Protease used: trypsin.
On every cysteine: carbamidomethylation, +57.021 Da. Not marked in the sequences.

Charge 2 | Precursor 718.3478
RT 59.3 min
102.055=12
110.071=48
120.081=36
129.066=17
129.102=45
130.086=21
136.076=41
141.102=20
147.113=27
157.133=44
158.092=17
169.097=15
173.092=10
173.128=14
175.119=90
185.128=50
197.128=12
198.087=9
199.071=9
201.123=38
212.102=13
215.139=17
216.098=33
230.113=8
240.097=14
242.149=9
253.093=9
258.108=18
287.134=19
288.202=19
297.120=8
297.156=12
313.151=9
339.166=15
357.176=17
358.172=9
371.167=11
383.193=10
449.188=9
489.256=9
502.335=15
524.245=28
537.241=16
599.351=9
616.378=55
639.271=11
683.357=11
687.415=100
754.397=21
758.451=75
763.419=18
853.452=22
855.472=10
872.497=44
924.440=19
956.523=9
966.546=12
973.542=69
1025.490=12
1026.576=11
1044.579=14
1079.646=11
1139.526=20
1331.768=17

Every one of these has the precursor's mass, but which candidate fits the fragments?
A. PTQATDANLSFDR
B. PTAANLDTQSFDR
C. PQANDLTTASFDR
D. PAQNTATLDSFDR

D
In terms of matched b and y ions, the counts are 2 for A, 2 for B, 5 for C and 8 for D.

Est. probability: 0.99
Fragment annotation:
mz,ion
175.119,y1+
120.081,immonium F
524.245,y4+
141.102,a2+
1139.526,y10+
924.440,y8+
158.092,y1-NH3+
169.097,b2+
1025.490,y9+
297.156,b3+
639.271,y5+